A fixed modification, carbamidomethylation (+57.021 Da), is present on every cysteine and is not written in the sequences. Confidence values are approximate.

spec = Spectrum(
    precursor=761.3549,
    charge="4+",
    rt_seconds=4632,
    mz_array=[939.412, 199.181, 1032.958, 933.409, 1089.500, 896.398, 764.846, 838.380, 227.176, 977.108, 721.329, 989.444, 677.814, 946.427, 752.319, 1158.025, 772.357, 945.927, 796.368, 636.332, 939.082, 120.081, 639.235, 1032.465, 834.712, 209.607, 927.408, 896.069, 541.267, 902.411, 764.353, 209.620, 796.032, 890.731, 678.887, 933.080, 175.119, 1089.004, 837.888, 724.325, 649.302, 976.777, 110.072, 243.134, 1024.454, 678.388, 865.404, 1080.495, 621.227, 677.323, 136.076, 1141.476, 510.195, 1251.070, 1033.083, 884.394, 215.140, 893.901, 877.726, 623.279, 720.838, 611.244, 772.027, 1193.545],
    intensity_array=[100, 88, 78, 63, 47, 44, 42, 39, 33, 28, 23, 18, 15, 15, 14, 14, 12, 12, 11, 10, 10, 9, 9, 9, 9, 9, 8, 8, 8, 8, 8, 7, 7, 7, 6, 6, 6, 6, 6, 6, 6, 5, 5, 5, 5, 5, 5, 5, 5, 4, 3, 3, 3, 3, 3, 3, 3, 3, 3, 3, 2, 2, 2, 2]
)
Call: LLEGEDAHLSSSQFSSGSQ(+0.98)SSRDVTSSSR, probability 99%
Molecular formula: C122H196N38O53; Calculated monoisotopic mass: 3041.3810 Da; Matched intensity: 76%; Bonds covered: 19 of 28; From protein: Keratin, type I cytoskeletal 14 (KRT14, P02533); Protein positions: 418-446
Fragment ions:
y27+++: 939.412
a2: 199.181
y20++: 1032.958
y21++: 1089.500
y26+++: 896.398
y15++: 764.846
y16++: 838.380
b2: 227.176
y28+++: 977.108
y14++: 721.329
y19++: 989.444
y13++: 677.814
y18++ isotope: 946.427
y22++: 1158.025
y22+++: 772.357
y18++: 945.927
y23+++ isotope: 796.368
y6: 636.332
immonium F: 120.081
y4-H2O++: 209.607
y10++: 541.267
y17++: 902.411
y23+++: 796.032
y1: 175.119
y12++: 649.302
immonium H: 110.072
int LE: 243.134
y20-NH3++: 1024.454
b8: 865.404
y21-H2O++: 1080.495
y24++: 1251.070
int LE-CO: 215.140
y17-NH3++: 893.901
y23++: 1193.545

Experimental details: The sample analysed here came from Homo sapiens. The sample: material: stimulated saliva; extract: LysC and trypsin digest; method: nano-LC C18 reversed phase, Q Exactive HF, top12 DDA HCD. The protease used was trypsin. Which fragmentation method? HCD.